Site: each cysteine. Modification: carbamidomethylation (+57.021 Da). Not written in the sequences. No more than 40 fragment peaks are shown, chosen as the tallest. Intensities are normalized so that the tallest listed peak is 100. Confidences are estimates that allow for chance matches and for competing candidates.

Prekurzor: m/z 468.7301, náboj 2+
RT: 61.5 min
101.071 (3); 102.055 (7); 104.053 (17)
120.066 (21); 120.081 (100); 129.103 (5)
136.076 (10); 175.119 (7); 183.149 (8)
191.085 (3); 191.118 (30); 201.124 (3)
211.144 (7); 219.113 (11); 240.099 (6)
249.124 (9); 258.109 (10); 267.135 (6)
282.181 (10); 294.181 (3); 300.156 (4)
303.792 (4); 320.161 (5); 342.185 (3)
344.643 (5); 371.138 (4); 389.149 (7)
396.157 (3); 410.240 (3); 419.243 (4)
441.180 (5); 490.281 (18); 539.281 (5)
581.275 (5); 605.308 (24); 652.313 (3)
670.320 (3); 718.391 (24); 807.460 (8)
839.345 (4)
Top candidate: QEMPLAFT - very likely, 95%
Modifications: none
Chemical formula: C42H65N9O13S
Calculated mass: 935.4423 Da
Explained intensity: 66%
Bond coverage: 4 of 7
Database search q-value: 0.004
Specificity: one end was not made by the enzyme
Assignments: 120.081 [imm. F] | 191.118 [internal AF-28] | 120.066 [y(1)] | 104.053 [imm. M] | 219.113 [internal AF] | 258.109 [b(2)] | 282.181 [internal PLA] | 249.124 [y(2)-18] | 183.149 [internal PL-28] | 211.144 [internal PL] | 389.149 [b(3)] | 102.055 [y(1)-18] | 267.135 [y(2)] | 240.099 [b(2)-18] | 581.275 [b(5)-18] | 320.161 [y(3)-18] | 371.138 [b(3)-18] | 652.313 [b(6)-18] | 670.320 [b(6)] | 101.071 [a(1)] | 342.185 [internal MPL]

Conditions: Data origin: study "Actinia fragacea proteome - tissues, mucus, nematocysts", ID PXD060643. In terms of species, the sample is from Actinia fragacea. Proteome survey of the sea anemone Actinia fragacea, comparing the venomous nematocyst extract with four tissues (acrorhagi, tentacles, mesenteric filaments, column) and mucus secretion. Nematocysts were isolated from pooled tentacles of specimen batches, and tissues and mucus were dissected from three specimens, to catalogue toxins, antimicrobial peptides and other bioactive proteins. Sample details: extract: SDT buffer protein extract, trypsin digest. Peptides were produced with trypsin as the protease. The instrument in this experiment was Q Exactive HF; ions were fragmented by HCD.